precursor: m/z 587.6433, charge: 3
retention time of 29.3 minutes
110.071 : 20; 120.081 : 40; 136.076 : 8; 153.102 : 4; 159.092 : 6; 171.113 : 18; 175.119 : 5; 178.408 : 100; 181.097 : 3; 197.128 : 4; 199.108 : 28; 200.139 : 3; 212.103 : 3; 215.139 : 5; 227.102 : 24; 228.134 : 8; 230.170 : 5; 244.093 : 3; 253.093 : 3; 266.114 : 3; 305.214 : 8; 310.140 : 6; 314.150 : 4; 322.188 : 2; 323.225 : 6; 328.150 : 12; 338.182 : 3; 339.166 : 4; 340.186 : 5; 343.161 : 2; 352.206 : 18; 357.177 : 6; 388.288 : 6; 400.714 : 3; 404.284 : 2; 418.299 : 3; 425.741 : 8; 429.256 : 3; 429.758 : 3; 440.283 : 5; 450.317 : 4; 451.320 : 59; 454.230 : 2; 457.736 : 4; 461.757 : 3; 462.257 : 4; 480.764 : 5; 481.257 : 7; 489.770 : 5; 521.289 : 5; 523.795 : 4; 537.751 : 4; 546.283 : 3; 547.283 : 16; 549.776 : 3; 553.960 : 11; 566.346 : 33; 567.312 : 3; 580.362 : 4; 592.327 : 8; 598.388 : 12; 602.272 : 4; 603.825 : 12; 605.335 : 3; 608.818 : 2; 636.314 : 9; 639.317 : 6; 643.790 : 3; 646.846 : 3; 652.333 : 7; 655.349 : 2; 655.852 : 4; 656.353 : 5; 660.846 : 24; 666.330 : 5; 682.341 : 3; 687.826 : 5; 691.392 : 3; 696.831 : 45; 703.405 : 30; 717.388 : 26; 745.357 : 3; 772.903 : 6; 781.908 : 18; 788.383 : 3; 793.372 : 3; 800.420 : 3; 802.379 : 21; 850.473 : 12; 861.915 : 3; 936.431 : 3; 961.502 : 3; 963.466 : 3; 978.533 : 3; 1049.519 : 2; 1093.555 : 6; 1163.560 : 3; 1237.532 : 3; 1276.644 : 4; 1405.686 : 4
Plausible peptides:
- TPELNLDQFHDK(+304.21) (0.99)
Mods: a TMTpro tag on K12
Chemical formula: C72[13C]7H122N18[15N]2O25
Backbone bonds with an ion: 11 of 11
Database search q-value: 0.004
Source protein: Calnexin (CANX, P27824)
Location: 171-182
Protein's organism: Homo sapiens
Stretches of unproven order: none
Fragment assignments:
immonium H 110.071
immonium F 120.081
a2 171.113
b2-H2O 181.097
b2 199.108
internal LN-CO 200.139
internal PE 227.102
internal LN 228.134
internal DQ 244.093
internal HD 253.093
intact tag 305.214
b3-H2O 310.140
b3 328.150
internal ELN-H2O 339.166
internal PEL 340.186
internal NLD 343.161
y3++ 352.206
internal ELN 357.177
y4++ 425.741
y1 451.320
internal PELN 454.230
y5-H2O++ 480.764
y5-NH3++ 481.257
y5++ 489.770
y6++ 547.283
y11+++ 553.960
y2 566.346
internal PELNL 567.312
y7++ 603.825
y8-NH3++ 652.333
y8++ 660.846
internal PELNLD 682.341
y3 703.405
y9++ 717.388
y10-H2O++ 772.903
y10++ 781.908
y4 850.473
y5-NH3 961.502
y5 978.533
y6 1093.555

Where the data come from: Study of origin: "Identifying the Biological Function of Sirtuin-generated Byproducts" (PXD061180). Taxonomy: Homo sapiens. Sample conditions: strain: HCT116; material: cell lysate; extract: soluble fraction after 48-58 °C heat gradient; multiplexed treatments: water control, O-acetyl-ADP-ribose, ADP-ribose, nicotinamide, NAD, AMP (1 mM each). The enzyme used for digestion was trypsin. Which instrument and fragmentation? Orbitrap Fusion Lumos and HCD.